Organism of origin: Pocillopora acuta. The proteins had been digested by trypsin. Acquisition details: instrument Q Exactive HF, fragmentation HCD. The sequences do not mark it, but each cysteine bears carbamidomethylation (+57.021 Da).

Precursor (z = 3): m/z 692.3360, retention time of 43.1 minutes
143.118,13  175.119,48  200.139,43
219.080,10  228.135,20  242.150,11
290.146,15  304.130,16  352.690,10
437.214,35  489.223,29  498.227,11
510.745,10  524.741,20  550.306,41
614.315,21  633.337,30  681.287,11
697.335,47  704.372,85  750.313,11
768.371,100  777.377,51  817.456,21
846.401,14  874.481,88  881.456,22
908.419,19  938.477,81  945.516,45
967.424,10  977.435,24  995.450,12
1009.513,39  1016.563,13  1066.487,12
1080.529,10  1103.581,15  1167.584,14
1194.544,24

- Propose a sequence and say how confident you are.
  - NIKEEYMSAAGLAM(+15.99)LFDR (good)
- NIKEEYMSAAGLSMLFDR (speculative)
More than one peptide fits the precursor and some of the fragments.

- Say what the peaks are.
  175.12 -> y(1) | 200.14 -> a(2) | 219.08 -> internal MS | 228.14 -> b(2) | 242.15 -> internal AGL | 290.15 -> y(2) | 437.21 -> y(3) | 489.22 -> b(8)-H2O^2 | 498.23 -> b(8)^2 | 524.74 -> b(9)-H2O^2 | 614.32 -> b(5) | 633.34 -> y(5)-CH4SO | 697.34 -> y(5) | 704.37 -> y(6)-CH4SO | 768.37 -> y(6) | 777.38 -> b(6) | 817.46 -> y(7)-CH4SO | 874.48 -> y(8)-CH4SO | 881.46 -> y(7) | 908.42 -> b(7) | 938.48 -> y(8) | 945.52 -> y(9)-CH4SO | 977.44 -> b(8)-H2O | 995.45 -> b(8) | 1009.51 -> y(9) | 1066.49 -> b(9) | 1103.58 -> y(11)-CH4SO | 1167.58 -> y(11) | 1194.54 -> b(11)